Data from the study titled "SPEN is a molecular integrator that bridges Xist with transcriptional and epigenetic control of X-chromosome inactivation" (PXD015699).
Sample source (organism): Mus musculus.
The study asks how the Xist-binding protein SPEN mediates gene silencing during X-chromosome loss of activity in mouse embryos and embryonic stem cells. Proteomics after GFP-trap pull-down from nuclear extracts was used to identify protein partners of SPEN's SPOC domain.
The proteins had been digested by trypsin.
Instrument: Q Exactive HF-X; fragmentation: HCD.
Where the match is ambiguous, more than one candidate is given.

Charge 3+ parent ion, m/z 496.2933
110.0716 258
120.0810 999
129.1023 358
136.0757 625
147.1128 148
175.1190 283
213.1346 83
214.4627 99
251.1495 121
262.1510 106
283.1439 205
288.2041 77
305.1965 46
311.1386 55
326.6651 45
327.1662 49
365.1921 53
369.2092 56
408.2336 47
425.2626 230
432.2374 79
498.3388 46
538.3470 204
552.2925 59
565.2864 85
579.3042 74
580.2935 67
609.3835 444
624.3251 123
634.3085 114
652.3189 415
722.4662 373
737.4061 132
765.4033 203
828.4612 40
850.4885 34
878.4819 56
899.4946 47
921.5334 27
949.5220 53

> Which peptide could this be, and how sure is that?
FRFNSILALHLR (0.99)

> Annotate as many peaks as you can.
ion	m/z
immonium H	110.07
immonium F	120.08
y1+	175.12
y3++	213.13
internal LH	251.15
b4++	283.14
y2+	288.20
y5++	305.20
b5++	326.67
y3-NH3+	408.23
y3+	425.26
y4+	538.35
b4+	565.29
y5+	609.38
a5+	624.33
b5-H2O+	634.31
b5+	652.32
y6+	722.47
a6+	737.41
b6+	765.40
a7+	850.49
b7+	878.48
a8+	921.53
b8+	949.52

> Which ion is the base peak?
Ion: immonium F. m/z: 120.0810. Corresponds to the immonium ion of phenylalanine.